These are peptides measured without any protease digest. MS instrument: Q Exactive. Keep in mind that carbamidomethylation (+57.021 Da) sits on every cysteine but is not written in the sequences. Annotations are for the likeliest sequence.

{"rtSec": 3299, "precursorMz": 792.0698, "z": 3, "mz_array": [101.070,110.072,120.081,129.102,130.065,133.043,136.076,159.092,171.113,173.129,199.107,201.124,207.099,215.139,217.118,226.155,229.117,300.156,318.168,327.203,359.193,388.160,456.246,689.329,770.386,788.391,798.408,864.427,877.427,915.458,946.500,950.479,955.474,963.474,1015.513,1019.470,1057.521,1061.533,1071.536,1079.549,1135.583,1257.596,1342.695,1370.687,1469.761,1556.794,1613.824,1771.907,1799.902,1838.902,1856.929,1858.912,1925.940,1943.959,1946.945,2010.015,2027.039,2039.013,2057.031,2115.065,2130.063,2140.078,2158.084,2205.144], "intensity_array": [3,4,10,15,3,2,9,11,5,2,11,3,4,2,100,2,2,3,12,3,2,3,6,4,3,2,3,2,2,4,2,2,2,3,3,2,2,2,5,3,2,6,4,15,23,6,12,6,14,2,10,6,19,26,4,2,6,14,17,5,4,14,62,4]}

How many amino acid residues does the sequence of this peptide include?
A total of 22 residues.

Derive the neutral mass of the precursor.
Computed: 2373.188 Da. Method: (m/z − 1.00728) × 3.

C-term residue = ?
Threonine [T].

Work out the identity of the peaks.
y2: 217.118
b20: 2158.084
b18: 1943.959
b13: 1469.761
b18-H2O: 1925.940
b19: 2057.031
b12: 1370.687
b19-H2O: 2039.013
b16: 1799.902
b20-H2O: 2140.078
y3: 318.168
b15: 1613.824
b2: 199.107
immonium W: 159.092
b17: 1856.929
b4: 456.246
b11: 1257.596
b14: 1556.794
a16: 1771.907
a2: 171.113
a12: 1342.695
internal SI: 201.124
y3-H2O: 300.156
b18-H2O²⁺: 963.474
y19-H2O²⁺: 1015.513
internal SGWG: 388.160
b3: 327.203
b15-H2O²⁺: 798.408
b20²⁺: 1079.549
b14-NH3²⁺: 770.386
b17-H2O: 1838.902
internal IT: 215.139
internal TKE: 359.193
internal LD: 229.117
internal SI-CO: 173.129
internal PK: 226.155
immonium C(cam): 133.043

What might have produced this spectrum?
PTKEPKLDSTCLVSGWGSITPT
Estimated confidence: almost certain, 98%

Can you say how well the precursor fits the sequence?
A theoretical m/z of 792.0701 puts the error at -0.4 ppm.

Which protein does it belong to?
Kallikrein 1-related peptidase b16 (Klk1b16, P04071), residues 142 to 163.

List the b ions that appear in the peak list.
b2, b3, b4, b11, b12, b13, b14, b15, b16, b17, b18, b19 and b20.

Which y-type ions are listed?
y2 and y3.